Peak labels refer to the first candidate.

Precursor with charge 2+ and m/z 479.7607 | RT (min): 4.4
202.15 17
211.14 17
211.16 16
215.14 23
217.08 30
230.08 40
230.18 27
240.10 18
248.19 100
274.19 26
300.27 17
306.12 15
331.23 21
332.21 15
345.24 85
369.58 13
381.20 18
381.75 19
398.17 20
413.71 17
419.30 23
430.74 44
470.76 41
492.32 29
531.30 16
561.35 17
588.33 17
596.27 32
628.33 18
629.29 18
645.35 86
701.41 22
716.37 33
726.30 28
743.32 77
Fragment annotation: 230.18 = y2-H2O; 240.10 = b2-H2O; 248.19 = y2; 345.24 = y3; 470.76 = prec-H2O++; 588.33 = y5; 596.27 = b5-H2O; 701.41 = y6
Best hit: QELNEPPK[Label:2H(4)] [0.99]
PTMs: a SILAC label on K8; Matched intensity: 32%; Bonds covered: 4 of 7; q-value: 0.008; From protein: PDZ and LIM domain protein 1 (PDLIM1, O00151); Location: 204-211; Organism: Homo sapiens; Observed mass: 957.507 Da; Stretches of unproven order: Q1-E2, N4-E5, P7-K8

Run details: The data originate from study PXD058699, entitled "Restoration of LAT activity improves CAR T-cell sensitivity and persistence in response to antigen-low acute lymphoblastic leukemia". Sampled organism(s): Homo sapiens. Experimental condition: strain: Jurkat (CD22BBz CAR clone) co-incubated with NALM6; material: cells; time: 15 min co-incubation; extract: phosphopeptides (TiO2 and Fe-NTA enrichment); fraction: high pH fraction 5. Protease: trypsin. Fragmentation by HCD; spectra measured on Q Exactive HF-X.